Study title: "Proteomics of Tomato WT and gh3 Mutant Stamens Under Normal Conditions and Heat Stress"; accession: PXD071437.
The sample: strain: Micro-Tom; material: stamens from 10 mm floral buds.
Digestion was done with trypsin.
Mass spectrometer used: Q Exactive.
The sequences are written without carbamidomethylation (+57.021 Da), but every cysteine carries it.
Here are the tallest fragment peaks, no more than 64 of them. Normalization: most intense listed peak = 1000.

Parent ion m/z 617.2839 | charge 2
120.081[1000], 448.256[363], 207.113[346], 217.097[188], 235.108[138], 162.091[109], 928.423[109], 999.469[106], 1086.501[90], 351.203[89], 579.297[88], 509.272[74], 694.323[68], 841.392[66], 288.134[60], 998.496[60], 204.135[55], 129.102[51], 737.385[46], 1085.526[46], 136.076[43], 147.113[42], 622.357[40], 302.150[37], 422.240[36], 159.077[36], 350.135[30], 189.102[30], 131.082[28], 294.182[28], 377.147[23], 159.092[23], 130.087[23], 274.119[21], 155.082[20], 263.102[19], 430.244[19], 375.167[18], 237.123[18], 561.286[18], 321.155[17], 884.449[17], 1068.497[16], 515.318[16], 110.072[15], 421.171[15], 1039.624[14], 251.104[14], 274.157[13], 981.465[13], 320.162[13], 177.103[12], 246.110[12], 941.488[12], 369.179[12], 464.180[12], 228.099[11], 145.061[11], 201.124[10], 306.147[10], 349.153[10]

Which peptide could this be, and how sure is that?
FSASFDMPGFK (prob. 99%)

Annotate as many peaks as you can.
120.081: Imm-F, 448.256: y4, 207.113: a2, 217.097: b2-18, 235.108: b2, 928.423: y8, 999.469: y9, 1086.501: y10, 351.203: y3, 579.297: y5, 694.323: y6, 841.392: y7, 288.134: b3-18, 129.102: y1-18, 147.113: y1, 302.150: internal-PGF, 159.077: internal-SA, 350.135: internal-SFD, 131.082: internal-SA-28, 294.182: y2, 130.087: y1-17, 155.082: internal-PG, 263.102: internal-FD, 430.244: y4-18, 375.167: b4-18, 421.171: internal-ASFD, 246.110: internal-SAS, 228.099: internal-SAS-18, 306.147: b3
Likely also present: FSGGFDISAFGK [z=2] - 204.135: y2, 349.153: b4, 422.240: y4, 509.272: y5, 622.357: y6, 737.385: y7, 884.449: y8, 998.496: y10, 1085.526: y11